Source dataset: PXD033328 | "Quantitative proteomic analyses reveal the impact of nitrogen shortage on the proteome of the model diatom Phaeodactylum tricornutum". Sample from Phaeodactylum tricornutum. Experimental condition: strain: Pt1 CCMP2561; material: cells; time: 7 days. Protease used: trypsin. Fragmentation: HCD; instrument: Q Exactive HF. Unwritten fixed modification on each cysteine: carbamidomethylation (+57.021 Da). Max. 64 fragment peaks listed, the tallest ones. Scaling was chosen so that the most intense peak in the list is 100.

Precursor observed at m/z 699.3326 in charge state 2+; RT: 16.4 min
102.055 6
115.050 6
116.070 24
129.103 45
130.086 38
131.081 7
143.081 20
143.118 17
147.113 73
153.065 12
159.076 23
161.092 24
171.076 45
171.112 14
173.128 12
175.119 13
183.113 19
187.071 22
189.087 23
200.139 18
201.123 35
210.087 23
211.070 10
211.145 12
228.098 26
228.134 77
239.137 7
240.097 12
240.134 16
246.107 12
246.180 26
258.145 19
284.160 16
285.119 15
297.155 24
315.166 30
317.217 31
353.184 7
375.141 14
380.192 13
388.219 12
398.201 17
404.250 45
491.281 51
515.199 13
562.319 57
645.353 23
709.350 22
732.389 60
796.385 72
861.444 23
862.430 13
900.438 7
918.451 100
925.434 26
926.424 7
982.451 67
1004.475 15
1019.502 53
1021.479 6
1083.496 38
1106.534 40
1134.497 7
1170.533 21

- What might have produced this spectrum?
  * GGLSTGESM(ox)ASSAVK (secure, 99%)

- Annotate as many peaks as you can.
  147.113 -> y1 | 246.180 -> y2 | 317.217 -> y3 | 404.250 -> y4 | 491.281 -> y5 | 562.319 -> y6 | 709.350 -> y7 | 796.385 -> y8 | 925.434 -> y9 | 982.451 -> y10 | 1083.496 -> y11 | 1170.533 -> y12 | 115.050 -> b2 | 228.134 -> b3 | 315.166 -> b4 | 129.103 -> y1-H2O | 130.086 -> y1-NH3 | 645.353 -> y7-CH4SO | 732.389 -> y8-CH4SO | 918.451 -> y10-CH4SO | 1019.502 -> y11-CH4SO | 1106.534 -> y12-CH4SO | 297.155 -> b4-H2O | 398.201 -> b5-H2O | 200.139 -> a3 | 131.081 -> internal-TG-CO | 143.118 -> internal-GL-CO | 159.076 -> internal-TG | 161.092 -> internal-ST-CO | 171.076 -> internal-ST-H2O | 171.112 -> internal-GL | 173.128 -> internal-LS-CO | 183.113 -> internal-LS-H2O | 187.071 -> internal-GE | 189.087 -> internal-ST | 201.123 -> internal-LS | 228.098 -> internal-STG-H2O | 240.134 -> internal-GLS-H2O | 246.107 -> internal-STG | 258.145 -> internal-GLS | 102.055 -> imm. E

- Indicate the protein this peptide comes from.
  Pyruvate kinase (PK4, Q2TSW7), residues 393 to 407.